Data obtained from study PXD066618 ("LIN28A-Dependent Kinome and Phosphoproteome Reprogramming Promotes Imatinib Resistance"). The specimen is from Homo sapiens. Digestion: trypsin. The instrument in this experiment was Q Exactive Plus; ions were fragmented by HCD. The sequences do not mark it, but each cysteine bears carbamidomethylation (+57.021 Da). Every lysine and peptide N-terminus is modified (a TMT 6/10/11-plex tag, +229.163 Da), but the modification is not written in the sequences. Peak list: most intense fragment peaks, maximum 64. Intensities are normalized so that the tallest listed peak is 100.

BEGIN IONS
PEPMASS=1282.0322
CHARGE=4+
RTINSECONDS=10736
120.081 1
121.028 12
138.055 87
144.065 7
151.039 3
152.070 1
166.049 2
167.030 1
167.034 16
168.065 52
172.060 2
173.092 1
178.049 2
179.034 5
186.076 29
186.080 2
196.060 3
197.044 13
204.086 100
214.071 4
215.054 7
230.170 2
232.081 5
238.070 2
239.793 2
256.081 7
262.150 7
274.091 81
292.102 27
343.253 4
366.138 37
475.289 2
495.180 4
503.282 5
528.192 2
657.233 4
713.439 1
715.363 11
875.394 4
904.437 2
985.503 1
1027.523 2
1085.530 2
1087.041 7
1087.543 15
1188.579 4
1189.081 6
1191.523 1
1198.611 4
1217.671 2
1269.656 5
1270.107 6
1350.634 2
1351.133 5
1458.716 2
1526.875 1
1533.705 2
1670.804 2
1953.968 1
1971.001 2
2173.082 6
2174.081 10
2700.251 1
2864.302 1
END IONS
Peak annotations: 138.055 [oxonium HexNAc fragment], 144.065 [oxonium HexNAc fragment], 168.065 [oxonium HexNAc-2H2O], 186.076 [oxonium HexNAc-H2O], 204.086 [oxonium HexNAc], 230.170 [cleaved tag], 262.150 [y2], 274.091 [oxonium NeuAc-H2O], 292.102 [oxonium NeuAc], 343.253 [b1], 366.138 [oxonium HexHexNAc], 475.289 [a2], 503.282 [b2], 528.192 [oxonium Hex2HexNAc], 657.233 [oxonium HexHexNAcNeuAc], 715.363 [b4], 875.394 [b5], 985.503 [Y0++], 1085.530 [b7], 1087.041 [Y1++], 1087.543 [Y1++ 13C], 1188.579 [Y2++], 1189.081 [Y2++ 13C], 1198.611 [b8], 1269.656 [b9], 1350.634 [Y4++], 1351.133 [Y4++ 13C], 2173.082 [Y1], 2174.081 [Y1 13C], 2700.251 [Y4]
Assignment: LCPDCPLLAPLNDSR, glycosylated (about 3155 Da of glycan, composition uncertain) (0.90)